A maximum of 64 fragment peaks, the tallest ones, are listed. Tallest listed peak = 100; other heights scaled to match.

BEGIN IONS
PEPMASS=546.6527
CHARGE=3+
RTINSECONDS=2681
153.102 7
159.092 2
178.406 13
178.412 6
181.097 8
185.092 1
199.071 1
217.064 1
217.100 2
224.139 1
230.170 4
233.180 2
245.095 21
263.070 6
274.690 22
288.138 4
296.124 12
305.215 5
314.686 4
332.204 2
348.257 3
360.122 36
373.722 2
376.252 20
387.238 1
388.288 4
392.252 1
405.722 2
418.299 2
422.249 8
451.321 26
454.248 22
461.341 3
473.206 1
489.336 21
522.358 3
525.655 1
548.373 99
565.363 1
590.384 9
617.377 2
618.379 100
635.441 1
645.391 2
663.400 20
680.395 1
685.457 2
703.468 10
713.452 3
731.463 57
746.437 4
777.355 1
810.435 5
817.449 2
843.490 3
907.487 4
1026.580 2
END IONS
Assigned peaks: 618.379 b3; 548.373 y2; 731.463 b4; 360.122 int(PM(ox)D); 451.321 y1; 274.690 y2²⁺; 454.248 y5²⁺; 489.336 b2; 245.095 int(PM(ox)); 663.400 y3; 376.252 b1; 703.468 a4; 590.384 a3; 422.249 y5-CH4SO²⁺; 263.070 int(M(ox)D); 305.215 intact tag; 810.435 y4; 746.437 y4-CH4SO; 907.487 y5; 348.257 a1; 843.490 y5-CH4SO; 461.341 a2; 713.452 b4-H2O; 1026.580 b7-CH4SO; 217.100 int(PM(ox)-CO); 405.722 y4²⁺; 373.722 y4-CH4SO²⁺; 332.204 y3²⁺; 645.391 y3-H2O; 473.206 int(LPM(ox)D)
Candidates, best first:
  (tmtpro)-AIELPM(ox)DPK(tmtpro) (0.99)
Mods: a TMTpro tag on the N-terminus, oxidation on M6 and a TMTpro tag on K9
Chemical formula: C61[13C]14H126N12[15N]4O21S
Precursor mass error: +0.5 ppm
Share of listed intensity explained: 86%
Bond coverage: 8 of 8
Protein: Heterogeneous nuclear ribonucleoprotein A/B (HNRNPAB, Q99729)
Protein's organism: Homo sapiens
Neutral mass: 1636.936 Da
Order not fixed by the main ion series: none

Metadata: Sample organism: Homo sapiens. Proteins were proteolysed with trypsin. Instrument and fragmentation method: Orbitrap Fusion Lumos, HCD.